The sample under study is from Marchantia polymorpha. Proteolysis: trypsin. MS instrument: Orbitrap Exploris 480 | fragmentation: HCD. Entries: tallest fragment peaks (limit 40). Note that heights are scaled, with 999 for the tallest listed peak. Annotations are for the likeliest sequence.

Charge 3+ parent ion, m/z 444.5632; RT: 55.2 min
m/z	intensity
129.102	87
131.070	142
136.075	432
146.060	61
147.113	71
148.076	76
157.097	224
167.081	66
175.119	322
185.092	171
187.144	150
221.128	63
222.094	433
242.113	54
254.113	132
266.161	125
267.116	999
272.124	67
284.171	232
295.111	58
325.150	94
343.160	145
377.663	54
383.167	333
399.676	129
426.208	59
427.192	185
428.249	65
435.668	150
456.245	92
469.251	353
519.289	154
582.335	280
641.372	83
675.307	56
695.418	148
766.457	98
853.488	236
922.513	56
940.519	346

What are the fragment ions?
y1 147.11
y2 284.17
y4 469.25
y5 582.34
y6 695.42
y7 766.46
y8 853.49
y9 940.52
y10(2+) 519.29
b2 295.11
y1-H2O 129.10
y2-H2O 266.16
y9-H2O 922.51
a2 267.12
int PS-CO 157.10
int PS-H2O 167.08
int PS 185.09
int PSS-H2O 254.11
int PSS 272.12
int PSSA 343.16
int PSSAL 456.25
imm. Y 136.08

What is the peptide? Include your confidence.
MYPSSALLGQHK
Estimated probability: 99%
Runners-up: n/a